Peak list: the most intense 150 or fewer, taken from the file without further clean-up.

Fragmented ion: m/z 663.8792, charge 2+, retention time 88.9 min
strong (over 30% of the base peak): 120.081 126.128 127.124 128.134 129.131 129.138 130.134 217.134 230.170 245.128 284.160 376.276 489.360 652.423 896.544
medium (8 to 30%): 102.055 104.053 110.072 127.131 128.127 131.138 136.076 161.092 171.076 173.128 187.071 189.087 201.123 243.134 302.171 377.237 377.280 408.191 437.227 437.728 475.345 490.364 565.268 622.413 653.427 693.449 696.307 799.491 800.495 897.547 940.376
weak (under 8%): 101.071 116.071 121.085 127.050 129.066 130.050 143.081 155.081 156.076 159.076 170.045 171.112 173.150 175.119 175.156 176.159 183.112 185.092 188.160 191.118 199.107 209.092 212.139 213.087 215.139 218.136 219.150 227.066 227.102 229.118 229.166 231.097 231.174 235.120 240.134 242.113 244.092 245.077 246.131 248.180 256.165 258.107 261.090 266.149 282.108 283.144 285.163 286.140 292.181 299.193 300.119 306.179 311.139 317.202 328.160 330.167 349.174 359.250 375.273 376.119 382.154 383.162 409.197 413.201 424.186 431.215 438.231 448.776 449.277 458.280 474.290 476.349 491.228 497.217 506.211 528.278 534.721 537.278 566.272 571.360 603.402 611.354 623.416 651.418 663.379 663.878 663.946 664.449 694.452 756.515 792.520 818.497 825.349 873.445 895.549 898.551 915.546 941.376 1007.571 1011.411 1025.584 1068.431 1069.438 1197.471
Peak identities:
102.055  imm. E
120.081  imm. F
121.085  imm. F M+1
126.128  reporter ion
127.124  reporter ion
127.131  reporter ion
128.127  reporter ion
128.134  reporter ion
129.131  reporter ion
129.138  reporter ion
130.134  reporter ion
131.138  reporter ion
136.076  imm. Y
161.092  a2
171.076  b2-H2O
173.128  SL-CO internal
183.112  SL-H2O internal
189.087  b2
199.107  EP-CO internal
201.123  SL internal
209.092  EP-H2O internal
215.139  LE-CO internal
217.134  PF-CO internal
218.136  PF-CO internal M+1
227.102  EP internal
230.170  tag ion
231.174  tag ion M+1
243.134  LE internal
245.128  PF internal
246.131  PF internal M+1
283.144  FY-CO internal
284.160  b3-H2O
285.163  b3-H2O M+1
302.171  b3
311.139  FY internal
330.167  SLE internal
359.250  y1-NH3
376.276  y1
377.280  y1 M+1
408.191  PFY internal
409.197  PFY internal M+1
413.201  b4-H2O
431.215  b4
448.776  y5^2+
449.277  y5^2+ M+1
489.360  y2
490.364  y2 M+1
652.423  y3
653.427  y3 M+1
663.878  precursor^2+
799.491  y4
800.495  y4 M+1
896.544  y5
897.547  y5 M+1
898.551  y5 M+2
1007.571  y6-H2O
1025.584  y6
Best hit: TSLEPFYLK[TMT6plex] 0.99
Mods: a TMT 6/10/11-plex tag on K9 | Chemical formula: C61[13C]4H100N11[15N]O17 | Calculated monoisotopic mass: 1325.7434 Da | Precursor error: +0.3 ppm | Bond coverage: 7 of 8 | Protein's organism: Canis lupus

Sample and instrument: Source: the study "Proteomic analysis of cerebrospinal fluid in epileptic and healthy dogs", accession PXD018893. The sample was taken from Canis lupus familiaris. Sample details: material: cerebrospinal fluid. enzyme=trypsin. The mass spectrometer used for acquisition was Q Exactive Plus.